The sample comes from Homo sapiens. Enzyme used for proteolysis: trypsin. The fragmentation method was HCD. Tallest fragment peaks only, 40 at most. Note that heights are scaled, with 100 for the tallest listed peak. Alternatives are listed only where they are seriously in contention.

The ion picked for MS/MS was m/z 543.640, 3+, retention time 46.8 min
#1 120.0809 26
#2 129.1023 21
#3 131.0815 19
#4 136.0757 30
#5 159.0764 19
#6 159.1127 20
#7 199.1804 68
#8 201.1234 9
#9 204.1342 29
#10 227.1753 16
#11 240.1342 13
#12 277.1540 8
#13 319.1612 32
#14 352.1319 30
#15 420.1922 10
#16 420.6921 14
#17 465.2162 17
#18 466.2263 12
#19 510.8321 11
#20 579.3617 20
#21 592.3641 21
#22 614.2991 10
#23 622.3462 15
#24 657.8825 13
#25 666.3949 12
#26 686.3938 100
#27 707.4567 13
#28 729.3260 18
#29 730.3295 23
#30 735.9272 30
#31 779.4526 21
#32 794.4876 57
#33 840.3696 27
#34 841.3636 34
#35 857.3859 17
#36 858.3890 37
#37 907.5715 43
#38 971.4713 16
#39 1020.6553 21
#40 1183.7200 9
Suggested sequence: ASVGMYLISKYIRK
Reliability: highly likely, 90%
Alternative assignments: none found
Modified residues: none
Chemical formula: C75H125N19O19S
Explained intensity: 61%
Protein: Asparagine synthetase [glutamine-hydrolyzing] (ASNS, P08243)
Position in protein: 341-354
Species: Homo sapiens
Neutral mass: 1627.898 Da
Interpreted peaks:
#1 120.0809 26 = ?
#2 129.1023 21 = y1-H2O
#3 131.0815 19 = a2
#4 136.0757 30 = imm Y
#5 159.0764 19 = b2
#6 159.1127 20 = ?
#7 199.1804 68 = internal LI-CO
#8 201.1234 9 = internal IS
#9 204.1342 29 = ?
#10 227.1753 16 = internal LI
#11 240.1342 13 = b3-H2O
#12 277.1540 8 = internal YL
#13 319.1612 32 = ?
#14 352.1319 30 = internal GMY
#15 420.1922 10 = ?
#16 420.6921 14 = ?
#17 465.2162 17 = internal GMYL
#18 466.2263 12 = ?
#19 510.8321 11 = y8++
#20 579.3617 20 = y4
#21 592.3641 21 = y9++
#22 614.2991 10 = ?
#23 622.3462 15 = ?
#24 657.8825 13 = y10++
#25 666.3949 12 = ?
#26 686.3938 100 = y11++
#27 707.4567 13 = y5
#28 729.3260 18 = ?
#29 730.3295 23 = ?
#30 735.9272 30 = y12++
#31 779.4526 21 = ?
#32 794.4876 57 = y6
#33 840.3696 27 = ?
#34 841.3636 34 = ?
#35 857.3859 17 = ?
#36 858.3890 37 = ?
#37 907.5715 43 = y7
#38 971.4713 16 = ?
#39 1020.6553 21 = y8
#40 1183.7200 9 = y9